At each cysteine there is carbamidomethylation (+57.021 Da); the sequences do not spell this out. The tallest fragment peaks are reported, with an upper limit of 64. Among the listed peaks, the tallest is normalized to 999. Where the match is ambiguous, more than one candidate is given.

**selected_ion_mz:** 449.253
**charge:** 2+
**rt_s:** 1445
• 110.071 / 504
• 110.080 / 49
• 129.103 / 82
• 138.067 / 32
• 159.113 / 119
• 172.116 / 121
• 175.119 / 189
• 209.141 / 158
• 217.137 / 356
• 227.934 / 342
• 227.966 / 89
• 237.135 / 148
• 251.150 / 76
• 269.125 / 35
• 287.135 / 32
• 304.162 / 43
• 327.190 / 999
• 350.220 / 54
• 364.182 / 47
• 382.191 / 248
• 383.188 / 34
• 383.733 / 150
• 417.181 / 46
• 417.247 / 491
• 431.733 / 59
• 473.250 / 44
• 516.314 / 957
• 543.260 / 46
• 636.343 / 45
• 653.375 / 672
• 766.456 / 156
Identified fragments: 175.119 [y1 +R]; 304.162 [y2 +E]; 417.247 [y3 +I]; 516.314 [y4 +V]; 653.375 [y5 +H]; 327.190 [y5++]; 766.456 [y6 +L]; 383.733 [y6++]; 382.191 [b3 +MLH]; 287.135 [y2-NH3]; 636.343 [y5-NH3]; 364.182 [b3-H2O]; 217.137 [a2]; 209.141 [int(HV-CO)]; 237.135 [int(HV)]; 251.150 [int(LH)]; 350.220 [int(LHV)]; 110.071 [imm H]
Putative IDs:
  MLHVIER, probability 0.99
Monoisotopic mass: 896.4902 Da | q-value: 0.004 | Protein's organism: Heterocephalus glaber | Order not fixed by the main ion series: none

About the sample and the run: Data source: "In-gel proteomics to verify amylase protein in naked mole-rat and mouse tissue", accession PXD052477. Species listed for the study: Mus musculus and Heterocephalus glaber. Conditions of this sample: extract: in-gel tryptic digest. Digested with trypsin. Instrument used: Orbitrap Exploris 480. Fragmentation used: HCD.